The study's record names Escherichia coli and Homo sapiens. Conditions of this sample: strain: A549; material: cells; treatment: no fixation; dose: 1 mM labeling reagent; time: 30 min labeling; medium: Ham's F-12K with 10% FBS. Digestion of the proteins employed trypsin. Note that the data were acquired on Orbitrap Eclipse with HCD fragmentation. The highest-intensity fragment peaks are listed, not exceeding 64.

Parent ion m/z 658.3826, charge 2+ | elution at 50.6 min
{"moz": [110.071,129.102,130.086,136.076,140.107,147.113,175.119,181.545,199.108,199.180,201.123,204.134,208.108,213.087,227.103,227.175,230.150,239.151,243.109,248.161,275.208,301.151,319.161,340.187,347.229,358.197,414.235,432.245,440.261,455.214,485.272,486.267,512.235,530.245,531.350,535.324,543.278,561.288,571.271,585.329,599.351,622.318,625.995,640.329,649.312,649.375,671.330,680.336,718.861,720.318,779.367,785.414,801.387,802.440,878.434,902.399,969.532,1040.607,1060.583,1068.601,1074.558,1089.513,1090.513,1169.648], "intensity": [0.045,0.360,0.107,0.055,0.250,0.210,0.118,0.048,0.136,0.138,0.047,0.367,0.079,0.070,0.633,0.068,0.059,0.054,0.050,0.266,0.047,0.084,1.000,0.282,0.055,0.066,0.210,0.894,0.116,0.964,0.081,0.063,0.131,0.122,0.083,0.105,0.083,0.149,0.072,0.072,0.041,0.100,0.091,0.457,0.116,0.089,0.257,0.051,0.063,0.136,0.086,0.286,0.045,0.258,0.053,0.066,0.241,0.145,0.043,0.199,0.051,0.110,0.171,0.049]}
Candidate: VRTELADK[Propionyl]VTK (90%)
Calculated mass: 1314.7507 Da
Mass error: -0.1 ppm
Bond coverage: 7 of 10
From protein: Myosin-9 (MYH9, P35579)
Protein positions: 1267-1277
Neutral mass: 1314.751 Da
Fragment assignments:
ion	m/z
y1-H2O	129.102
y1-NH3	130.086
y1	147.113
y2-H2O	230.150
b2-NH3	239.151
y2	248.161
y3	347.229
b8++	485.272
b4	486.267
y4	531.350
b10++	585.329
b5	599.351
p-H2O++	649.375
b7	785.414
b8	969.532
a9	1040.607
y9	1060.583
b9	1068.601
b10	1169.648